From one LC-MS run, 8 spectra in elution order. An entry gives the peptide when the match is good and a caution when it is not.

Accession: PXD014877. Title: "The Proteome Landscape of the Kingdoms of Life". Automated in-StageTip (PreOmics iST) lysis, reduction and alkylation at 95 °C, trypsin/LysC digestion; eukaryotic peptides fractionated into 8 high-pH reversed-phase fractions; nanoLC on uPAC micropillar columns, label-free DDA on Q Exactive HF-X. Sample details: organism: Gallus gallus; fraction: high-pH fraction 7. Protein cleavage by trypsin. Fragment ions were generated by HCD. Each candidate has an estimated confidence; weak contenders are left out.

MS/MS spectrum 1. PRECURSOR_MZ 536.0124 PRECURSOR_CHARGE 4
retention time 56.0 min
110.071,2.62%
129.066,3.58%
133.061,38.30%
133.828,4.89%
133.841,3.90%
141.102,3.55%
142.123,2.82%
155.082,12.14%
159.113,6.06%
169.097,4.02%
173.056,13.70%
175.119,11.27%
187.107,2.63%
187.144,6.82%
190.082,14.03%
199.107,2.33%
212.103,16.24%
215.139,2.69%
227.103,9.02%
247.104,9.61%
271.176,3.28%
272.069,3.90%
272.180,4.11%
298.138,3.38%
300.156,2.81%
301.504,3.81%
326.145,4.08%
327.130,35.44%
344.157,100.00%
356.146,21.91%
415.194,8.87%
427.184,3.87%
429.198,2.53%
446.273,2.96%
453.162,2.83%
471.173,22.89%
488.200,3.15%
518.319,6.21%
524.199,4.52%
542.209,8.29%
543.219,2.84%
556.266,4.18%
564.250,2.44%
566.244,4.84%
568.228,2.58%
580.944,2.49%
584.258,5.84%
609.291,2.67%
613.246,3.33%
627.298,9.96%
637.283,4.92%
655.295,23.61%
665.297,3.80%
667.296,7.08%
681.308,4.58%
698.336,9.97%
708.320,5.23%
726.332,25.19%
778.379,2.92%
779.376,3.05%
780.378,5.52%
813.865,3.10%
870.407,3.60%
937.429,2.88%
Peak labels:
| m/z | ion |
|---|---|
| 813.865 | y_14++ |
| 870.407 | y_15++ +L |
| 215.139 | b_2+ +LT |
| 187.144 | a_2+ |
| 110.071 | immonium H |
Peptide call: LTSVLTTHHHWDHAGGNEK via the M+1 peak 25%

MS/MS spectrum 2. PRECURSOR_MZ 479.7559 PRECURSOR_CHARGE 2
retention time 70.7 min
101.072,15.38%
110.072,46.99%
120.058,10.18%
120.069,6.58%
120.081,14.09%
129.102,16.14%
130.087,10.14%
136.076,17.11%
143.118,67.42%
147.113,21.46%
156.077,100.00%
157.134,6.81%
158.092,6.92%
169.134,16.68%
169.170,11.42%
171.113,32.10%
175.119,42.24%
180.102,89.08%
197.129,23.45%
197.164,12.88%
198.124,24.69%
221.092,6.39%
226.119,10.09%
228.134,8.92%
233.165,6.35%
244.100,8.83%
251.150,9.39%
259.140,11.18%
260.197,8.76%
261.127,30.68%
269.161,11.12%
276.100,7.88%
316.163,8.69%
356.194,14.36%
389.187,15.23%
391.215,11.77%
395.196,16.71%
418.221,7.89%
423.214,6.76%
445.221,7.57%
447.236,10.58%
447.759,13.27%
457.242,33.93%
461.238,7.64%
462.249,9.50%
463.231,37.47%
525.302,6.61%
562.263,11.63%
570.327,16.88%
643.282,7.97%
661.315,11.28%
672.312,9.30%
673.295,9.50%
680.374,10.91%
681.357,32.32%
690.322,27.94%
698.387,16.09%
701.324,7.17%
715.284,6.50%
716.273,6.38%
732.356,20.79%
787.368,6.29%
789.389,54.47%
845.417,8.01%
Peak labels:
| m/z | ion |
|---|---|
| 156.077 | y_1+ +H |
| 269.161 | y_2+ +L |
| 356.194 | y_3+ +S |
| 457.242 | y_4+ +T |
| 570.327 | y_5+ +I |
| 698.387 | y_6+ +Q |
| 845.417 | y_7+ +M[Oxidation] |
| 423.214 | y_7++ |
| 261.127 | b_2+ +LM[Oxidation] |
| 389.187 | b_3+ +Q |
| 251.150 | y_2-H2O+ |
| 680.374 | y_6-H2O+ |
| 681.357 | y_6-NH3+ |
| 391.215 | y_7-CH4SO++ |
| 197.129 | b_2-CH4SO+ |
| 447.759 | precursor-CH4SO++ |
| 101.072 | immonium Q |
| 110.072 | immonium H |
Peptide call: LM[Oxidation]QITSLH 99%

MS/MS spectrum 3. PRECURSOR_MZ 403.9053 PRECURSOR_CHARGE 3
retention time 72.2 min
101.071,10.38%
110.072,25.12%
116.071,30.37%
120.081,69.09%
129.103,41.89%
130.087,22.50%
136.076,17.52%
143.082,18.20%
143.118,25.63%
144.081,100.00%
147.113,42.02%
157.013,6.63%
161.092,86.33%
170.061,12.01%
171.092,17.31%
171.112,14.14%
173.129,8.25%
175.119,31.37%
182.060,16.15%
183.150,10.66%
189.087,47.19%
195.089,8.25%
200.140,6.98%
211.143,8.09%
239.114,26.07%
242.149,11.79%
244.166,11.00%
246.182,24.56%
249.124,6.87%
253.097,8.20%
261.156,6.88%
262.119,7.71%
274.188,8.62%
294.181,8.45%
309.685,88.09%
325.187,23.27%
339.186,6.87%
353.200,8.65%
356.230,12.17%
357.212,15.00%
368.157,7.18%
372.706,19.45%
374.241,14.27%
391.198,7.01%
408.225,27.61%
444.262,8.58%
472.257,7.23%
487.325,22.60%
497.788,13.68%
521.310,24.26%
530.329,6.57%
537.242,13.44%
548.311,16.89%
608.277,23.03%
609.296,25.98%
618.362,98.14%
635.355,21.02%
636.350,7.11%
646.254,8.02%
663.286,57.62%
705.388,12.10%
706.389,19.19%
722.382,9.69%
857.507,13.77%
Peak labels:
| m/z | ion |
|---|---|
| 147.113 | y_1+ +K |
| 246.182 | y_2+ +V |
| 374.241 | y_3+ +Q |
| 487.325 | y_4+ +L |
| 244.166 | y_4++ |
| 857.507 | y_7+ +EQL |
| 497.788 | y_8++ +H |
| 548.311 | y_9++ +T |
| 609.296 | b_5+ |
| 722.382 | b_6+ +L |
| 129.103 | y_1-H2O+ |
| 130.087 | y_1-NH3+ |
| 356.230 | y_3-H2O+ |
| 357.212 | y_3-NH3+ |
| 101.071 | immonium Q |
| 110.072 | immonium H |
Peptide call: LTHEQLLQVK via the M+1 peak 99%

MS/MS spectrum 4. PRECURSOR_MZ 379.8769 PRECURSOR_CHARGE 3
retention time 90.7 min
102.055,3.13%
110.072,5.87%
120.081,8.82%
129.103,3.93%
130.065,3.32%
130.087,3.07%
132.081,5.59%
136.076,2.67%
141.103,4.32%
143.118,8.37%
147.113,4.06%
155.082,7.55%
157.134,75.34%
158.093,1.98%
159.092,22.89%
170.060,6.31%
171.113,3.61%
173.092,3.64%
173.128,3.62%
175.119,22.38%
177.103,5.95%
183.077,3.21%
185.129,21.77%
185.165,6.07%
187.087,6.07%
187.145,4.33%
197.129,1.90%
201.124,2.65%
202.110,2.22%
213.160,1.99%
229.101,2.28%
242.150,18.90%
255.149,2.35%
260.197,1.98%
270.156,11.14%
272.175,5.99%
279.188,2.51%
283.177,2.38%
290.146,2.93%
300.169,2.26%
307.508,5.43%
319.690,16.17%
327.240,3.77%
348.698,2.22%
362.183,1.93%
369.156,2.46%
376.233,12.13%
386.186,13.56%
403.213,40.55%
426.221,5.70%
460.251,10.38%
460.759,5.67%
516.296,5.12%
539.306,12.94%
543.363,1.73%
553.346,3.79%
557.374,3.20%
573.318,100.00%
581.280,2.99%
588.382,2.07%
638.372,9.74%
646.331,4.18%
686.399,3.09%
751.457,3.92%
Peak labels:
| m/z | ion |
|---|---|
| 175.119 | y_1+ +R |
| 426.221 | y_3+ +H[Carbamidomethyl]G |
| 539.306 | y_4+ +I |
| 270.156 | y_4++ |
| 638.372 | y_5+ +V |
| 319.690 | y_5++ |
| 751.457 | y_6+ +L |
| 376.233 | y_6++ |
| 158.093 | y_1-NH3+ |
| 460.759 | y_7-NH3++ |
| 183.077 | b_2-H2O+ |
| 369.156 | b_3-H2O+ |
| 102.055 | a_1+ |
| 173.092 | a_2+ |
| 110.072 | immonium H |
| 159.092 | immonium W |
Peptide call: EAWLVIH[Carbamidomethyl]GR 75%

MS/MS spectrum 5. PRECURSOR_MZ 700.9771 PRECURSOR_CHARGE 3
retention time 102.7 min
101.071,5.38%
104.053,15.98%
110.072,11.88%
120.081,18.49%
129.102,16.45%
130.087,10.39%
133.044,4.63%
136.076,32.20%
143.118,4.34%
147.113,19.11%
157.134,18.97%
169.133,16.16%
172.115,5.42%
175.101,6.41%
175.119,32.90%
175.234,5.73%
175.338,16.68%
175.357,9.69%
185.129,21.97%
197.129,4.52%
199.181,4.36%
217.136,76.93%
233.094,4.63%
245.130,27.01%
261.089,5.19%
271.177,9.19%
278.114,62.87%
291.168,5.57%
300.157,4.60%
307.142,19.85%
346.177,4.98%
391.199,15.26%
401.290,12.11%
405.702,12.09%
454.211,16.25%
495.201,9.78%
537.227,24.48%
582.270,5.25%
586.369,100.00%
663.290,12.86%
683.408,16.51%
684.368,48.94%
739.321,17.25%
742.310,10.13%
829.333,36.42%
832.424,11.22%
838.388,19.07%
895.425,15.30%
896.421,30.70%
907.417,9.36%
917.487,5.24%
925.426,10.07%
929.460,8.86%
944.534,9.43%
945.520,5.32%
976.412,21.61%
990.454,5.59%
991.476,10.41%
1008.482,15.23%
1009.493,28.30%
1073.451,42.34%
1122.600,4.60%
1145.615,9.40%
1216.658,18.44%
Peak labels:
| m/z | ion |
|---|---|
| 147.113 | y_1+ +K |
| 307.142 | y_2+ +C[Carbamidomethyl] |
| 454.211 | y_3+ +F |
| 582.270 | y_4+ +Q |
| 742.310 | y_5+ +C[Carbamidomethyl] |
| 829.333 | y_6+ +S |
| 976.412 | y_7+ +F |
| 1073.451 | y_8+ +P |
| 537.227 | y_8++ |
| 245.130 | b_2+ +MI |
| 739.321 | b_6+ |
| 838.388 | b_7+ +V |
| 925.426 | b_8+ +S |
| 129.102 | y_1-H2O+ |
| 130.087 | y_1-NH3+ |
| 907.417 | b_8-H2O+ |
| 217.136 | a_2+ |
| 346.177 | a_3+ |
| 101.071 | immonium Q |
| 104.053 | immonium M |
| 110.072 | immonium H |
| 120.081 | immonium F |
| 133.044 | immonium C(cam) |
Peptide call: MIENHNVSTPFSC[Carbamidomethyl]QFC[Carbamidomethyl]K via the M+2 peak 99%

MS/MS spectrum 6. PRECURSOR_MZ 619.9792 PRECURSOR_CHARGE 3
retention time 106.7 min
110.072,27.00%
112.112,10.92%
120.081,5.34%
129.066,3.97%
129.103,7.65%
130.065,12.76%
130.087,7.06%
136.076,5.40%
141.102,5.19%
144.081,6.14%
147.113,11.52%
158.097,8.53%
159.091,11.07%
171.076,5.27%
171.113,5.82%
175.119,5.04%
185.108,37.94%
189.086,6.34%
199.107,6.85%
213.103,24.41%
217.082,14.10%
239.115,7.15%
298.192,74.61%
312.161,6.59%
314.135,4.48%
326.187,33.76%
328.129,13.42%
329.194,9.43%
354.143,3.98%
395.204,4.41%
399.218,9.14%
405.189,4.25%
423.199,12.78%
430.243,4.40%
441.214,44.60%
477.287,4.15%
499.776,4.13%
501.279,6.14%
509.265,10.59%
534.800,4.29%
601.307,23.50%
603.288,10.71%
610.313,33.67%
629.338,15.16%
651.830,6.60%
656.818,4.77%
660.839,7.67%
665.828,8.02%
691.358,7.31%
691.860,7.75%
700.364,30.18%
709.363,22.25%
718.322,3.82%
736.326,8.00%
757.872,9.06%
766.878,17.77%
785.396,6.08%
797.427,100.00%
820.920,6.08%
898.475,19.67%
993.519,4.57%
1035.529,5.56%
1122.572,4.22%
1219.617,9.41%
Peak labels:
| m/z | ion |
|---|---|
| 175.119 | y_1+ +R |
| 329.194 | y_3+ +PG |
| 430.243 | y_4+ +T |
| 501.279 | y_5+ +A |
| 629.338 | y_7+ +GA |
| 797.427 | y_9+ +PA |
| 399.218 | y_9++ |
| 898.475 | y_10+ +T |
| 1035.529 | y_11+ +H |
| 1122.572 | y_12+ +S |
| 1219.617 | y_13+ +P |
| 610.313 | y_13++ |
| 660.839 | y_14++ +T |
| 709.363 | y_15++ +P |
| 766.878 | y_16++ +D |
| 326.187 | b_2+ +[Delta:H(2)C(2)]-IW |
| 441.214 | b_3+ +D |
| 509.265 | y_11-H2O++ |
| 601.307 | y_13-H2O++ |
| 651.830 | y_14-H2O++ |
| 757.872 | y_16-H2O++ |
| 423.199 | b_3-H2O+ |
| 112.112 | a_1+ |
| 298.192 | a_2+ |
| 129.066 | int. AG |
| 171.113 | int. PT-CO |
| 199.107 | int. PT |
| 239.115 | int. HT |
| 314.135 | int. DPT |
| 110.072 | immonium H |
| 159.091 | immonium W |
Peptide call: [Delta:H(2)C(2)]-IWDPTPSHTPAGAATPGR 85%

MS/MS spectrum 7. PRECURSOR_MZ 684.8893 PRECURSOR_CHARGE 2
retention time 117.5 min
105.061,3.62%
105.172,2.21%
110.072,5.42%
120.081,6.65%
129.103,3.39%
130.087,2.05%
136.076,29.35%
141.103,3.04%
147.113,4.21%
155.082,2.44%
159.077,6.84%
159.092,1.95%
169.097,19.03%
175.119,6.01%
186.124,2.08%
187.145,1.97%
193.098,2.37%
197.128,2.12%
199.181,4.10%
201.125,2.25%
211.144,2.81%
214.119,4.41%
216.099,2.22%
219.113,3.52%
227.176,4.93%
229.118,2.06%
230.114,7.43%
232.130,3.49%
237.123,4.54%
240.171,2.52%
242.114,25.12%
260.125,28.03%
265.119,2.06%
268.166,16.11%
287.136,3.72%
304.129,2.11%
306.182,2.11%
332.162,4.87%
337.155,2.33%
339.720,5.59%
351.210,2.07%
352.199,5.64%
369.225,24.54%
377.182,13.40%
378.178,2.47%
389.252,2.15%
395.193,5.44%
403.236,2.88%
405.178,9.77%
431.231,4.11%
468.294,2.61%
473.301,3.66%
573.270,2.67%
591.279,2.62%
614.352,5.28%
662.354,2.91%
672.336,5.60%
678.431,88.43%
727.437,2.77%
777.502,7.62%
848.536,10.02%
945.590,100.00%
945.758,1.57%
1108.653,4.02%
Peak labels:
| m/z | ion |
|---|---|
| 175.119 | y_1+ +R |
| 369.225 | y_3+ +PP |
| 468.294 | y_4+ +V |
| 678.431 | y_6+ +PI |
| 339.720 | y_6++ |
| 777.502 | y_7+ +V |
| 389.252 | y_7++ |
| 848.536 | y_8+ +A |
| 945.590 | y_9+ +P |
| 473.301 | y_9++ |
| 1108.653 | y_10+ +Y |
| 159.077 | b_2+ +TG |
| 260.125 | b_3+ +T |
| 591.279 | b_6+ +YPA |
| 352.199 | y_3-NH3+ |
| 242.114 | b_3-H2O+ |
| 405.178 | b_4-H2O+ |
| 573.270 | b_6-H2O+ |
| 672.336 | b_7-H2O+ |
| 232.130 | a_3+ |
| 141.103 | int. PA-CO |
| 169.097 | int. PA |
| 197.128 | int. VP |
| 211.144 | int. PI |
| 237.123 | int. TY-CO |
| 265.119 | int. TY |
| 268.166 | int. PAV |
| 332.162 | int. YPA |
| 431.231 | int. YPAV |
| 136.076 | immonium Y |
Peptide call: TGTYPAVPIVPPR via the M+1 peak 99%

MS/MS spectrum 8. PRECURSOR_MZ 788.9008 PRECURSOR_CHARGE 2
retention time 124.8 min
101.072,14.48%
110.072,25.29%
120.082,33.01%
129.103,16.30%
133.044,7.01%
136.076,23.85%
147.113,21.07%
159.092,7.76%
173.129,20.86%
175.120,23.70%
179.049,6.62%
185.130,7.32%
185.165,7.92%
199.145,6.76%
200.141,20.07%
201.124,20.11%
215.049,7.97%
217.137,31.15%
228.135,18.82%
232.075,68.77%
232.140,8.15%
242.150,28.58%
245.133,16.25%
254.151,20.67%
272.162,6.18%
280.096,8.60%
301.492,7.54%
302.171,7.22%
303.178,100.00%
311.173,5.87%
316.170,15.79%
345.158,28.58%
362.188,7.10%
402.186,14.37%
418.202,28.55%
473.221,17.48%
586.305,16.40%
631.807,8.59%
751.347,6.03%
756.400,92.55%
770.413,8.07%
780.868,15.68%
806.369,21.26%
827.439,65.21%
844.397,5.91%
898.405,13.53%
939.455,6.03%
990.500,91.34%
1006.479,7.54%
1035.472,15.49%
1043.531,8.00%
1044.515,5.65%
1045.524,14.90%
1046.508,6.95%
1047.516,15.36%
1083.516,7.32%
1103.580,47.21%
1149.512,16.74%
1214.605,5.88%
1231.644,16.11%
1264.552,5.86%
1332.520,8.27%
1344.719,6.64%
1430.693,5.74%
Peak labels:
| m/z | ion |
|---|---|
| 175.120 | y_1+ +R |
| 232.140 | y_2+ +G |
| 303.178 | y_3+ +A |
| 418.202 | y_4+ +D |
| 756.400 | y_7+ +PQL |
| 827.439 | y_8+ +A |
| 990.500 | y_9+ +Y |
| 1103.580 | y_10+ +L |
| 1231.644 | y_11+ +Q |
| 1344.719 | y_12+ +L |
| 232.075 | b_2+ +AC[Carbamidomethyl] |
| 345.158 | b_3+ +L |
| 473.221 | b_4+ +Q |
| 586.305 | b_5+ +L |
| 1045.524 | b_9+ |
| 1214.605 | y_11-NH3+ |
| 242.150 | int. LQ |
| 101.072 | immonium Q |
| 133.044 | immonium C(cam) |
| 136.076 | immonium Y |
Peptide call: AC[Carbamidomethyl]LQLYAPQLDAGR via the M+1 peak 99%